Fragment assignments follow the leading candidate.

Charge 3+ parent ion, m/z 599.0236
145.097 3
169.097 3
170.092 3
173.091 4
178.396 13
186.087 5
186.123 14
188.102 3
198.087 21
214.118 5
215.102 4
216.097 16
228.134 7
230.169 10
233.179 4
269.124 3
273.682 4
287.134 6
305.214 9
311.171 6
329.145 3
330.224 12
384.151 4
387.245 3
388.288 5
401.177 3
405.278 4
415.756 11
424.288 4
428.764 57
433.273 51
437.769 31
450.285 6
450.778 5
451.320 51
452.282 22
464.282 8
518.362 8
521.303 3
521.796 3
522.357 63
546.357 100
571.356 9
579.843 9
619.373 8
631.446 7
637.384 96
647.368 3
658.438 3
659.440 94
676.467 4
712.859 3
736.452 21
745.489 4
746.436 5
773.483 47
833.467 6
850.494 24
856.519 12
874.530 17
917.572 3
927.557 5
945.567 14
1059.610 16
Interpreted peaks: int. TA-CO (145.097), int. TA (173.091), int. AN (186.087), int. NV-CO (186.123), int. NT-CO (188.102), int. NT-H2O (198.087), int. NV (214.118), int. VD (215.102), int. NT (216.097), int. LN (228.134), int. NTA-H2O (269.124), int. NTA (287.134), intact tag (305.214), int. NVD (329.145), int. NTAN (401.177), a1 (405.278), b1 (433.273), y1 (451.320), a2 (518.362), y2 (522.357), b2 (546.357), y3-H2O (619.373), a3 (631.446), y3 (637.384), b3 (659.440), y4 (736.452), a4 (745.489), b4 (773.483), y5-NH3 (833.467), y5 (850.494), b5-H2O (856.519), b5 (874.530), a6 (917.572), b6-H2O (927.557), b6 (945.567), b7 (1059.610)
Putative IDs:
* [+304.2071]-QLLNTANVDAK[+304.2071]	99%
Molecular formula: C66[13C]14H137N17[15N]4O24
Monoisotopic mass: 1794.0496 Da
Precursor mass error: -0.4 ppm
Bond coverage: 10 of 10
Species: Saccharomyces cerevisiae
Order not shown by the fragments: none

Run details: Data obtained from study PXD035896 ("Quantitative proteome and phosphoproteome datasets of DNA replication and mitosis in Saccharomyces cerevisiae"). Taxonomy: Saccharomyces cerevisiae. Conditions of this sample: strain: W303; material: cells; genotype: wild type; medium: YEPD (yeast extract, peptone, glucose); method: TMT isobaric labelling. The protease used was trypsin. Fragmentation method: HCD.